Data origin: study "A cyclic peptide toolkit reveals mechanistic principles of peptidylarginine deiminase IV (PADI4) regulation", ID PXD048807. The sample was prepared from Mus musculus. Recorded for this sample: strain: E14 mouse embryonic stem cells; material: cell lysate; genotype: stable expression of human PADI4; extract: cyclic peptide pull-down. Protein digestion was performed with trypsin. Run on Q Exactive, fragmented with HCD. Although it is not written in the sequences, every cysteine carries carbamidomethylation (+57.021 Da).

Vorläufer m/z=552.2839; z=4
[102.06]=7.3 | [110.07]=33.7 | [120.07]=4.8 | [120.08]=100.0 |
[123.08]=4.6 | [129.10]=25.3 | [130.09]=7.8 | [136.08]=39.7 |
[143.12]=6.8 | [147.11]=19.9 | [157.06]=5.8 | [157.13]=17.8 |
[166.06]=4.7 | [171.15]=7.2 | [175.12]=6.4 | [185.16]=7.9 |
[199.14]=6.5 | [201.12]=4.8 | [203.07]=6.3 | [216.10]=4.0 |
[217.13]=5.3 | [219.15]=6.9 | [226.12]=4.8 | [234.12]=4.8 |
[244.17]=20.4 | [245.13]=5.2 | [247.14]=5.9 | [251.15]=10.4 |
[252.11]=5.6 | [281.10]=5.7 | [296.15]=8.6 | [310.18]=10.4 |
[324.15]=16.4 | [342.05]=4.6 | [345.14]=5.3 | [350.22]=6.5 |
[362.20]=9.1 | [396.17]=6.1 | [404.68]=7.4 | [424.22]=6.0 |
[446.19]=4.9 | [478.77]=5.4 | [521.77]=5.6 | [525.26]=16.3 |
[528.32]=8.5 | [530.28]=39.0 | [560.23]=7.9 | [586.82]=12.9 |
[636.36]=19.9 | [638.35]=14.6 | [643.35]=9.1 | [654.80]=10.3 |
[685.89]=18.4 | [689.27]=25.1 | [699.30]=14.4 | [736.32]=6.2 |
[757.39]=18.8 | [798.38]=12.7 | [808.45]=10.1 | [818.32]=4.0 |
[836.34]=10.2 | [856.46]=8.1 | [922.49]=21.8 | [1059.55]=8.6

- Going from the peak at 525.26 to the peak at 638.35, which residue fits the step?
  Measured gap 113.09 versus residue mass 113.08: a match to leucine or isoleucine (L/I).

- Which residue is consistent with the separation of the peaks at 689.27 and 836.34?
  The gap comes to 147.07. The residue that fits is phenylalanine (F), residue mass 147.07.

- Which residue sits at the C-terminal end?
  It is lysine (K).

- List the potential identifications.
  SDKDNEFVVIHNGIITNYK
Match probability: 0.99

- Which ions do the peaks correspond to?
  immonium E = 102.06, immonium H = 110.07, immonium F = 120.08, y1-H2O = 129.10, y1-NH3 = 130.09, immonium Y = 136.08, y1 = 147.11, internal-VV-CO = 171.15, internal-VV = 199.14, b2 = 203.07, internal-TN = 216.10, internal-FV-CO = 219.15, internal-FV = 247.14, internal-IH = 251.15, internal-HN = 252.11, y2 = 310.18, b6²⁺ = 345.14, internal-VIH = 350.22, y3 = 424.22, b4 = 446.19, y9-NH3²⁺ = 521.77, y4 = 525.26, y9²⁺ = 530.28, b5 = 560.23, y10²⁺ = 586.82, y11²⁺ = 636.36, y5 = 638.35, y12²⁺ = 685.89, b6 = 689.27, y7 = 808.45, b7-H2O = 818.32, b7 = 836.34, y8 = 922.49, y9 = 1059.55
Probably co-isolated: HWPFMVVNDAGRPK/3 at m/z 551.95, with y2 = 244.17, b2 = 324.15, y5 = 528.32, y6 = 643.35, b5 = 699.30, y7 = 757.39, b6 = 798.38, y8 = 856.46